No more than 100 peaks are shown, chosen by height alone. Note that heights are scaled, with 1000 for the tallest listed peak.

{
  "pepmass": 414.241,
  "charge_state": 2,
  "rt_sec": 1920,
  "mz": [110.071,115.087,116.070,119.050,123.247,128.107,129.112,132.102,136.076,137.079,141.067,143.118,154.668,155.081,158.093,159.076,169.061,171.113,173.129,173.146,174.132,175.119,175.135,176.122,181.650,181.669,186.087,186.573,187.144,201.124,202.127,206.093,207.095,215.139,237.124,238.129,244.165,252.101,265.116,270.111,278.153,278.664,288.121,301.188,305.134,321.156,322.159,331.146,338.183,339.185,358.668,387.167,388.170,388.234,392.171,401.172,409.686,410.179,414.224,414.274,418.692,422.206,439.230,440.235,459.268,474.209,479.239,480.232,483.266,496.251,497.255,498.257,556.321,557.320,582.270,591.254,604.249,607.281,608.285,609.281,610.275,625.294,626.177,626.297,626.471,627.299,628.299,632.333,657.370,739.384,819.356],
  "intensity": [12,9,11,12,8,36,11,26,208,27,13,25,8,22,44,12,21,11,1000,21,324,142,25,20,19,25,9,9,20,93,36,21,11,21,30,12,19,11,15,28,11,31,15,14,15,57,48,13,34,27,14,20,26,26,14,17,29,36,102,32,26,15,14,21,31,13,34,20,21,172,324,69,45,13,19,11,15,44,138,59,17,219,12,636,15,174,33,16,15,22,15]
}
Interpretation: GITPAAAAR 0.90
Elemental formula: C35H62N12O11; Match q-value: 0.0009; From protein: Uncharacterized protein Rv0953c (Rv0953c, P9WKN5); Taxon: Mycobacterium tuberculosis
Labelled peaks:
ion	m/z
a_2	143.118
y_1-NH3	158.093
b_2	171.113
y_1	175.119
y_1 M+1	176.122
a_3	244.165
y_6^2	278.664
y_4	388.234
y_5	459.268
y_6	556.321
y_6 M+1	557.320
y_7	657.370

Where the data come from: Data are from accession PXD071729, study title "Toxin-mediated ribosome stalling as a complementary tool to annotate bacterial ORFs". Species of origin: Mycobacterium tuberculosis H37Rv. Protease used: trypsin. Acquired on Orbitrap Eclipse.